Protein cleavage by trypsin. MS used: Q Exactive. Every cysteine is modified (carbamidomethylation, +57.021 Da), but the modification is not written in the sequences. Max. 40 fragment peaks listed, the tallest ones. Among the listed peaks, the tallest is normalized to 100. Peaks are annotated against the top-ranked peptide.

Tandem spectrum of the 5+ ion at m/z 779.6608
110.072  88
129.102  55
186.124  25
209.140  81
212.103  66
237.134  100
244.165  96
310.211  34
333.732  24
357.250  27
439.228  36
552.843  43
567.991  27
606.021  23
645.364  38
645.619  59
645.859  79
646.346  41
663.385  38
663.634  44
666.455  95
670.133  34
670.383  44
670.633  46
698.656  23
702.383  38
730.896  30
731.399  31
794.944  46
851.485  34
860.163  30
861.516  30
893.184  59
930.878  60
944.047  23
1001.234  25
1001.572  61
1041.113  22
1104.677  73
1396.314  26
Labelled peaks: y2 = 244.165, y3 = 357.250, y6 = 666.455, y6^2 = 333.732, y10 = 1104.677, y10^2 = 552.843, b2 = 237.134, b12^2 = 702.383, b13^2 = 730.896, b14^2 = 794.944, b15^2 = 851.485, b15^3 = 567.991, b25^3 = 860.163, b26^3 = 893.184, b27^3 = 930.878, b29^3 = 1001.234, y1-H2O = 129.102, a2 = 209.140, internal GK = 186.124, internal PN = 212.103, internal VLP = 310.211, internal PNIN = 439.228, imm(H) = 110.072, b13^2 13C = 731.399, b29^3 13C = 1001.572
Rank 1: HVLLAIRNDEELGKLLAGVTIAHGGVLPNINPVLLPK, fairly high, 90%
Mods: none; Precursor mass error: +1.5 ppm; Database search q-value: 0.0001; Precursor neutral mass: 3893.268 Da; Order not shown by the fragments: H1-V2, L3-L12, L16-G25, P28-N29, I30-N31, P32-L34, P36-K37